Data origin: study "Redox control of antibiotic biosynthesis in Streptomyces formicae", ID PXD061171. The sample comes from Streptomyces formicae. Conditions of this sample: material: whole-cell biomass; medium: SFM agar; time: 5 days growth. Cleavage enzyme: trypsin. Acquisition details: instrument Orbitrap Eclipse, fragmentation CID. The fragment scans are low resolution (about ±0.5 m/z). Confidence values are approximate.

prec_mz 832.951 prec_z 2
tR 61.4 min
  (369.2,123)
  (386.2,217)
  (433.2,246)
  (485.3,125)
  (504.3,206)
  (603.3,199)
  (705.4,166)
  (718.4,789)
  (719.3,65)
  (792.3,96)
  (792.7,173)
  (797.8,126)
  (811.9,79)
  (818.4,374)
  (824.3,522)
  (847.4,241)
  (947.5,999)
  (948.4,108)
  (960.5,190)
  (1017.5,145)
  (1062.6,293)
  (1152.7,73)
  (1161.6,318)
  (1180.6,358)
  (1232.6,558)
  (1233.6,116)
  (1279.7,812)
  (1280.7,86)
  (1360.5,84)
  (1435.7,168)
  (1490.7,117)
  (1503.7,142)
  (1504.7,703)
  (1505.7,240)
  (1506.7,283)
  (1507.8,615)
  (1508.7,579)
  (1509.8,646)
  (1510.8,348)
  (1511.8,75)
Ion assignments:
386.2	y3 +PNR
485.3	y4 +V
705.4	y6 +GY
818.4	y7 +L
947.5	y8 +E
1062.6	y9 +D
1161.6	y10 +V
1232.6	y11 +A
433.2	b1 +(+304.21)-Q
504.3	b2 +A
603.3	b3 +V
718.4	b4 +D
847.4	b5 +E
960.5	b6 +L
1017.5	b7 +G
1180.6	b8 +Y
1279.7	b9 +V
1490.7	b11 +PN
369.2	y3-NH3
1152.7	a8
824.3	p-H2O^2
719.3	b4 iso1
948.4	y8 iso1
1233.6	y11 iso1
1280.7	b9 iso1
Putative IDs:
1. (+304.21)-QAVDELGYVPNR [99%]
Formula: C67[13C]7H118N18[15N]2O23
Monoisotopic mass: 1663.8854 Da
Backbone bonds with an ion: 10 of 11
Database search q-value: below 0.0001
Protein's organism: Streptomyces formicae
Measured neutral mass: 1663.887 Da